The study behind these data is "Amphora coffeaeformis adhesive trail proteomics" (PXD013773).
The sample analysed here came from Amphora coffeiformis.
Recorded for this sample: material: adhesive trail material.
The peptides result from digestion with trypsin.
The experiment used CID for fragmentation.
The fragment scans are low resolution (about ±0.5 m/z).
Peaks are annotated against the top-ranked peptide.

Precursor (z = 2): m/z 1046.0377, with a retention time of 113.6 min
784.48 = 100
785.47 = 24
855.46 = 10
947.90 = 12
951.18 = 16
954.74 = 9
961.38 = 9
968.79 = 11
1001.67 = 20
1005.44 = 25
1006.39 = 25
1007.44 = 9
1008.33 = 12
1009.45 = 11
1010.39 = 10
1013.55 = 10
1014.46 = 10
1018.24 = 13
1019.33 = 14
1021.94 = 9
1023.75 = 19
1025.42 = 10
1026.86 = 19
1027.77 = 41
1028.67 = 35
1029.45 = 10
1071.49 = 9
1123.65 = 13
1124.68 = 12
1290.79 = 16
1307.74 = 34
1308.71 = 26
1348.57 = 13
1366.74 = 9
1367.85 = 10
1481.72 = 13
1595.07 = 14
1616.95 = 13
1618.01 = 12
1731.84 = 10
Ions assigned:
| m/z | ion |
|---|---|
| 784.48 | y7 |
| 1123.65 | y11 |
| 1366.74 | y13 +EN |
| 1481.72 | y14 +D |
| 1307.74 | b13 |
| 1616.95 | b16 +PPD |
| 1731.84 | b17 +D |
| 1290.79 | b13-NH3 |
| 785.47 | y7 13C |
| 1308.71 | b13 13C |
| 1618.01 | b16 13C |
Possible sequences:
#1 GNVLIIDENGPGKPPDDNVK (prob. 90%)
Modified residues: none; Theoretical neutral mass: 2090.0644 Da; Bonds covered: 6 of 19; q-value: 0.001; From protein: VWFD domain-containing protein (A0A516EZ43); Protein's organism: Amphora coffeiformis